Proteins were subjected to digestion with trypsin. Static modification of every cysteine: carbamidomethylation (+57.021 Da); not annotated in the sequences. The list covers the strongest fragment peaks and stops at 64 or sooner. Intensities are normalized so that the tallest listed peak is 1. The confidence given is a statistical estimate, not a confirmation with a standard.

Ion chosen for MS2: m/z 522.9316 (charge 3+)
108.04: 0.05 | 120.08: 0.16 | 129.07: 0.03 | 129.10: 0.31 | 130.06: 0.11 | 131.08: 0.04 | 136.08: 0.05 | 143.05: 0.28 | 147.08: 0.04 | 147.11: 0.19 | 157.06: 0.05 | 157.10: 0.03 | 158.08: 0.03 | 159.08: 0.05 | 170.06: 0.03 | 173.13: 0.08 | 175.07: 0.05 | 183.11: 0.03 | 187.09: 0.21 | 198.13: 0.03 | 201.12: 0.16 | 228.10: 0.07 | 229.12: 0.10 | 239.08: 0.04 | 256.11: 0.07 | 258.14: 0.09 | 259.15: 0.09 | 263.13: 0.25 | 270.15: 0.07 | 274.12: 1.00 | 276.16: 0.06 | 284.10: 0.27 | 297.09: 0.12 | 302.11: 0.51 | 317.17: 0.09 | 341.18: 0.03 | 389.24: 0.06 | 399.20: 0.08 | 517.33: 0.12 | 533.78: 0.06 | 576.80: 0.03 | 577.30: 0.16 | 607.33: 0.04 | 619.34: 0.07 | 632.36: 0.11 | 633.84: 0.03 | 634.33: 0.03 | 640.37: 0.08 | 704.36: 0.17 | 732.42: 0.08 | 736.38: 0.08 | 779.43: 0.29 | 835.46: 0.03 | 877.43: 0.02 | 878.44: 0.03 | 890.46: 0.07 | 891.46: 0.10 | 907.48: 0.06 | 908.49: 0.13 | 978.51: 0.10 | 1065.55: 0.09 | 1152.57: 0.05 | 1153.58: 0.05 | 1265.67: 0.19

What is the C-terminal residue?
K = lysine.

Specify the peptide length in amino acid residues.
Length: 13 residues.

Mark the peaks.
| m/z | ion |
|---|---|
| 120.08 | imm. F |
| 129.10 | y1-18 |
| 131.08 | int. SA-28 |
| 147.08 | int. SS-28 |
| 147.11 | y1 |
| 157.06 | int. SS-18 |
| 159.08 | int. SA |
| 173.13 | int. LS-28 |
| 175.07 | int. SS |
| 183.11 | int. LS-18 |
| 201.12 | int. LS |
| 258.14 | y2-18 |
| 274.12 | a2 |
| 276.16 | y2 |
| 284.10 | b2-18 |
| 302.11 | b2 |
| 389.24 | y3 |
| 517.33 | y4 |
| 576.80 | y10^2 |
| 632.36 | y5 |
| 779.43 | y6 |
| 890.46 | y7-17 |
| 907.48 | y7 |
| 978.51 | y8 |
| 1065.55 | y9 |
| 1152.57 | y10 |
| 1153.58 | y10 M+1 |
| 1265.67 | y11 |

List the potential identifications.
DWLSSAQFDKLEK
Posterior probability: 99%
Alternatives: none close

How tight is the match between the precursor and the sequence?
m/z (calc) = 522.9315; error = +0.3 ppm.

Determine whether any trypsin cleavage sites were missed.
1 missed: after K10.

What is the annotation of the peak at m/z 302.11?
Identity of m/z 302.11: b2 - the first 2 residues (DW), charge 1+.